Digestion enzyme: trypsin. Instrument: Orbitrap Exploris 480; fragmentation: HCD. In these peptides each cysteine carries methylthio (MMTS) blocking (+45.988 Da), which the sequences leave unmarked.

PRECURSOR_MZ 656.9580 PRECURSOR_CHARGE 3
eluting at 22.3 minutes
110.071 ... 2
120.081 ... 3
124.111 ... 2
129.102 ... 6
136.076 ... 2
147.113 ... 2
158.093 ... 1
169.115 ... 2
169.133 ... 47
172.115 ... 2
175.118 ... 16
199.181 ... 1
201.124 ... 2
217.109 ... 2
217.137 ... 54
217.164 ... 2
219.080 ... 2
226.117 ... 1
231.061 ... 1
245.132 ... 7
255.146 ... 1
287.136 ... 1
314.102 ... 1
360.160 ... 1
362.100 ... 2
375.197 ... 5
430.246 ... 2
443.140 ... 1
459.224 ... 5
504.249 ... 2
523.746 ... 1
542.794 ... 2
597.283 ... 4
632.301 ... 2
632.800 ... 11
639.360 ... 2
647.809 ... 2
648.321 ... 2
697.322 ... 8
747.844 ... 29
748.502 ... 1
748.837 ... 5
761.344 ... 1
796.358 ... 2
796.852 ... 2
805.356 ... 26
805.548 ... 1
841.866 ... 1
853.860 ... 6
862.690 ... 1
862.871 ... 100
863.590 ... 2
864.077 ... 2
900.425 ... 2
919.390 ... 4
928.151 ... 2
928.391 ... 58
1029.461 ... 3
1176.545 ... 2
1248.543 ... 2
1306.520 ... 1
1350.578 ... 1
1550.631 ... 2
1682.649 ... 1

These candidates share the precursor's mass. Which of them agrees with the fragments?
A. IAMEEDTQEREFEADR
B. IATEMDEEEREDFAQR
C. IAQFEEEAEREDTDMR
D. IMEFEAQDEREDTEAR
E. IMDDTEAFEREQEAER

Choice E (IMDDTEAFEREQEAER).

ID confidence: almost certain
What each peak is:
175.118	y1
375.197	y3
504.249	y4
632.301	y5
761.344	y6
459.224	y7++
523.746	y8++
597.283	y9++
632.800	y10++
697.322	y11++
747.844	y12++
805.356	y13++
862.871	y14++
928.391	y15++
245.132	b2
360.160	b3
158.093	y1-NH3
287.136	y2-NH3
900.425	y7-NH3
1029.461	y8-NH3
796.358	y13-H2O++
796.852	y13-NH3++
853.860	y14-H2O++
919.390	y15-H2O++
217.137	a2
231.061	int DD
362.100	int MDD
120.081	immonium F